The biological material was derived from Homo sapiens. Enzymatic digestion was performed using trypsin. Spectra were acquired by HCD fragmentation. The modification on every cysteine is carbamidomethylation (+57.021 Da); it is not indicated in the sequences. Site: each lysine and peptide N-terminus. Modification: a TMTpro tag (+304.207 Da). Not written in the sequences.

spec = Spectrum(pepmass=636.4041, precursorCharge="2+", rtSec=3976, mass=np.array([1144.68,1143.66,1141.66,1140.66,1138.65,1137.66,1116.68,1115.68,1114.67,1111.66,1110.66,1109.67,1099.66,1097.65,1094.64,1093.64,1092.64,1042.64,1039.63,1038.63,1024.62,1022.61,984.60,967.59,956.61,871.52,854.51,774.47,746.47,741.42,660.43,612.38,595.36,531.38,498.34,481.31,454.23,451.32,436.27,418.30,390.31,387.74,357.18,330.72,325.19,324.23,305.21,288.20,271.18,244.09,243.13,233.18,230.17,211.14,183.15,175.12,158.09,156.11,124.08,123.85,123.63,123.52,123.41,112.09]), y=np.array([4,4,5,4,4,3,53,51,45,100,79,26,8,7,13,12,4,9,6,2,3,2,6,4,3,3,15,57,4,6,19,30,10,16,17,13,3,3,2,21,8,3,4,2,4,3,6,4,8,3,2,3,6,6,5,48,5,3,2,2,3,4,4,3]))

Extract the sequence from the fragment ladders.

A precursor at m/z 636.4041 with charge 2+ means a neutral mass of 1270.794 Da.

y series | from C-terminus | start H2O + H+ (19.018):
y1 175.12: +156.10 = R
y2 288.20: +113.08 = L/I
y4 498.34: +210.14 = possibly L/I + P (order not shown)
y5 612.38: +114.04 = N
y6 741.42: +129.04 = E
y7 854.51: +113.09 = L/I
Taking the last y ion from MH+ leaves 417.29 = L/I with the terminal +304.21

Take a proton (1.007) as the start and read the b series from the N-terminus:
b1 418.30: +417.29 = L/I with the terminal +304.21
b2 531.38: +113.08 = L/I
b3 660.43: +129.05 = E
b4 774.47: +114.04 = N
b5 871.52: +97.05 = P
b6 984.60: +113.08 = L/I
Remaining mass between the last b ion and MH+ - H2O: 269.19 = possibly L/I + R (order not shown)

The match is the peptide LIENPLLR. Its calculated mass is 1270.793 Da. The masses do not tell L from I, so that choice is not read from the ladders.

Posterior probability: 99%
Fragment annotation: 112.09 [imm. R-NH3], 158.09 [y1-NH3], 175.12 [y1], 271.18 [y2-NH3], 288.20 [y2], 305.21 [intact tag], 324.23 [int PLL], 325.19 [int NPL], 357.18 [int IEN], 390.31 [a1], 418.30 [b1], 454.23 [int IENP], 481.31 [y4-NH3], 498.34 [y4], 531.38 [b2], 595.36 [y5-NH3], 612.38 [y5], 660.43 [b3], 741.42 [y6], 746.47 [a4], 774.47 [b4], 854.51 [y7], 871.52 [b5], 956.61 [a6], 984.60 [b6]